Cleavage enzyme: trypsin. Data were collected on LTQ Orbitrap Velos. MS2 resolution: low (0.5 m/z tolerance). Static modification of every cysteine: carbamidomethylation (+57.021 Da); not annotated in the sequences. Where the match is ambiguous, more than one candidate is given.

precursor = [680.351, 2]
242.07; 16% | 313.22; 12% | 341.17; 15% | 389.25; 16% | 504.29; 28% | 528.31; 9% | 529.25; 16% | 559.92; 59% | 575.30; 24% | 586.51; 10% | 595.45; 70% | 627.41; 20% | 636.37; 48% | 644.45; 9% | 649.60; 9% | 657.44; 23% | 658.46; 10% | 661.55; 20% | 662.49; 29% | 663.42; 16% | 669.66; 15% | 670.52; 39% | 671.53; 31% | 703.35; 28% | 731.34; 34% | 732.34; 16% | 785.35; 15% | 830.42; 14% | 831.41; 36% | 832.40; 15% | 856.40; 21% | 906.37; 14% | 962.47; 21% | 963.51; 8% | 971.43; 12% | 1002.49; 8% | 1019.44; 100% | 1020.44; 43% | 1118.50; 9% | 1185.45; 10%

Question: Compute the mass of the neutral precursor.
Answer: 1358.687 Da [(m/z − 1.00728) × 2].

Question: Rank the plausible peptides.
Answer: AVAVGMQQADTLR (firm, 99%)

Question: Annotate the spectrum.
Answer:
b3 242.07
a4 313.22
b4 341.17
y3 389.25
y4 504.29
b6 529.25
y10++ 559.92
y5 575.30
y11++ 595.45
b7 657.44
b7 iso1 658.46
y6 703.35
b8 785.35
y7 831.41
y7 iso1 832.40
b9 856.40
y8 962.47
y8 iso1 963.51
b10 971.43
y9-NH3 1002.49
y9 1019.44
y9 iso1 1020.44
y10 1118.50
b12 1185.45

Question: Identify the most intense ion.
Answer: The m/z 1019.44 peak is y9, meaning the last 9 residues (GMQQADTLR), charge 1+.

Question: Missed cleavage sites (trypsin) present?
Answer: Missed sites: 0.

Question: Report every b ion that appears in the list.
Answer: b3, b4, b6, b7, b8, b9, b10 and b12.

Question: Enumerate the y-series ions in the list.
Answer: y3, y4, y5, y6, y7, y8, y9, y10 and y11.